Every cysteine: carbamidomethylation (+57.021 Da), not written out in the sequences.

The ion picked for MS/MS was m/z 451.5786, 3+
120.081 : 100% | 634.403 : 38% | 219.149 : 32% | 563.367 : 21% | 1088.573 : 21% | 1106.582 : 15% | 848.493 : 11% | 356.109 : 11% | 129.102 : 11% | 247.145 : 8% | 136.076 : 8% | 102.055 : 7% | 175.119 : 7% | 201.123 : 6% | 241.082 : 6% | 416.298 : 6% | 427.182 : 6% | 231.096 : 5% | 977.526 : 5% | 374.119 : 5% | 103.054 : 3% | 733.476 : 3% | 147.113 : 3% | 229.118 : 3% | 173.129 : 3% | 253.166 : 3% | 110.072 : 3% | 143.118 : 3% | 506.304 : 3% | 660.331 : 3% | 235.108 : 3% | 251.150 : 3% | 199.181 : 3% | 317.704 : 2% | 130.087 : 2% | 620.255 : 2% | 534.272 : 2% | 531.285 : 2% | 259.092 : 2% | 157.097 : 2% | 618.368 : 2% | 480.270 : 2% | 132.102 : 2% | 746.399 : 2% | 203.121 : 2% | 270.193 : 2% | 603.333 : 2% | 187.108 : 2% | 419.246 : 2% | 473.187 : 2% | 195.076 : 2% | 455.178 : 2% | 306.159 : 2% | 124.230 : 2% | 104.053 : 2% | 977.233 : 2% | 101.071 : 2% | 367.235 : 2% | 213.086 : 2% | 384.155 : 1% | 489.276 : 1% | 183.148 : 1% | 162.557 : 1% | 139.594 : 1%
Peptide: FVEEDVAFLRK (near certain, 99%)
Molecular formula: C63H97N15O18
Precursor error: +0.3 ppm
Backbone bonds with an ion: 9 of 10
Observed mass: 1351.714 Da
Order not fixed by the main ion series: L9-R10
Interpreted peaks:
102.055,imm. E
120.081,imm. F
129.102,y1-H2O
130.087,y1-NH3
147.113,y1
201.123,internal VE-CO
219.149,a2
229.118,internal VE
231.096,internal EE-CO
241.082,internal EE-H2O
247.145,b2
259.092,internal EE
270.193,internal LR
317.704,y5^2
356.109,internal EED-H2O
367.235,y6^2
374.119,internal EED
416.298,y3
473.187,internal VEED
480.270,y8-H2O^2
489.276,y8^2
563.367,y4
603.333,y10^2
620.255,b5
634.403,y5
733.476,y6
848.493,y7
977.526,y8
1088.573,y9-H2O
1106.582,y9

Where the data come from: Sample species: Nematostella vectensis. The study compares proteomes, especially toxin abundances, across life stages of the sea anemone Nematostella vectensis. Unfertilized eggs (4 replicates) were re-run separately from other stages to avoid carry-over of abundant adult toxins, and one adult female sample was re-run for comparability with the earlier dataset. Protein digestion was performed with trypsin. The measurements were made on Q Exactive. Where isotope peaks gave a fragment's charge, it was converted to its singly charged m/z.